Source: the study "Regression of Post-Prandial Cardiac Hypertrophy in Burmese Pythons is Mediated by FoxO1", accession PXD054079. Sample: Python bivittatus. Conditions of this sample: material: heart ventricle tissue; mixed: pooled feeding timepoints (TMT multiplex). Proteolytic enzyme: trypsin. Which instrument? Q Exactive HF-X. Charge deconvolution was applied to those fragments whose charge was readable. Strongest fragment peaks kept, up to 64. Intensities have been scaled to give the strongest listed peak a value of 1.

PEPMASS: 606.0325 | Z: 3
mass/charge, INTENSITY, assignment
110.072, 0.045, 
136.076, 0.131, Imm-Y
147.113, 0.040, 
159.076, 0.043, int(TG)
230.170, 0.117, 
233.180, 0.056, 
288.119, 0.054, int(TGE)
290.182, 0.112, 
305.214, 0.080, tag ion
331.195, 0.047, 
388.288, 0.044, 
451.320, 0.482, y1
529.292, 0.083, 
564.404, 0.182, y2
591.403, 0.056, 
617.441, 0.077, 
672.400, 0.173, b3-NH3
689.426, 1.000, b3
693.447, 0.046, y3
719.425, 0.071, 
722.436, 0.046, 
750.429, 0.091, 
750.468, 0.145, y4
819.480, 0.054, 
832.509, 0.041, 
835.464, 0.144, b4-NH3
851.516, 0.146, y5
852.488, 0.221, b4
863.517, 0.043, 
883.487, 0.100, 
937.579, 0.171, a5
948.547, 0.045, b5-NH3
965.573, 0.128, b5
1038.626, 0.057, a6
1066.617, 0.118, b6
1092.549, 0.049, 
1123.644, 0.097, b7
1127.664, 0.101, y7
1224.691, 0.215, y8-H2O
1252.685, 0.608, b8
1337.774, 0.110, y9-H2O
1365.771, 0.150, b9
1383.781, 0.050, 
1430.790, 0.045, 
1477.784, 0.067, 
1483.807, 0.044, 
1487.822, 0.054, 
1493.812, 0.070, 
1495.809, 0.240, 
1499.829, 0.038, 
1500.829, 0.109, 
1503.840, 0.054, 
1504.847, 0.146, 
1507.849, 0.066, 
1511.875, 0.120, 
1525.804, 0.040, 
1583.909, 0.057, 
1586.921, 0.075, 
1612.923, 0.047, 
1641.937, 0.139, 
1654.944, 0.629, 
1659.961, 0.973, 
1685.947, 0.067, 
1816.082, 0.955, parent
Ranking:
1. [+304.2071]-RLDYITGEIK[+304.2071], probability 99%
Modified residues: a TMTpro tag on the N-terminus and a TMTpro tag on K10
Calculated mass: 1815.0751 Da
Mass error: +0.3 ppm
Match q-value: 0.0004
Species: Python bivittatus
Measured neutral mass: 1815.076 Da